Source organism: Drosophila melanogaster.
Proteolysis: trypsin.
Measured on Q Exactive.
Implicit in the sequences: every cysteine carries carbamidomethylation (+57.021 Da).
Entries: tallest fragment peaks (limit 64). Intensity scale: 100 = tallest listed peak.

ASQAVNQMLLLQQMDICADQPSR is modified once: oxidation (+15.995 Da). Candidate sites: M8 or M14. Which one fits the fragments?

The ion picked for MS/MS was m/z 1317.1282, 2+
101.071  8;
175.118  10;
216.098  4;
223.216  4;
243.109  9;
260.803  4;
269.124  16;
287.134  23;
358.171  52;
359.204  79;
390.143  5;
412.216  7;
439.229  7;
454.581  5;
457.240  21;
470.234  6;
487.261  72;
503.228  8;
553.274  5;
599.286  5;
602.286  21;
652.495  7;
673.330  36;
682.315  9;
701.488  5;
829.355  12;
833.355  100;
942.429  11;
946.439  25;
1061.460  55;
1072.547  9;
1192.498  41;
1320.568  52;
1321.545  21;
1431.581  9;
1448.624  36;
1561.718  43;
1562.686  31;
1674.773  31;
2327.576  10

Compatible with y(10) at 1192.498, y(11) at 1320.568 and y(13) at 1561.718: M8. Not compatible: M14. The site is M8, that is, ASQAVNQM[Oxidation]LLLQQMDICADQPSR.

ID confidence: high, 99%
Labelled peaks: immonium Q 101.071, y(1) 175.118, internal SQ 216.098, internal NQ 243.109, b(3)-H2O 269.124, b(3) 287.134, b(4) 358.171, y(3) 359.204, internal NQM[Oxidation] 390.143, b(5)-H2O 439.229, b(5) 457.240, y(4)-NH3 470.234, y(4) 487.261, internal NQM[Oxidation]L 503.228, b(6)-H2O 553.274, y(5) 602.286, y(6) 673.330, b(7)-NH3 682.315, b(8)-NH3 829.355, y(7) 833.355, b(9)-NH3 942.429, y(8) 946.439, y(9) 1061.460, b(10) 1072.547, y(10) 1192.498, y(11) 1320.568, y(12)-NH3 1431.581, y(12) 1448.624, y(13) 1561.718, y(14) 1674.773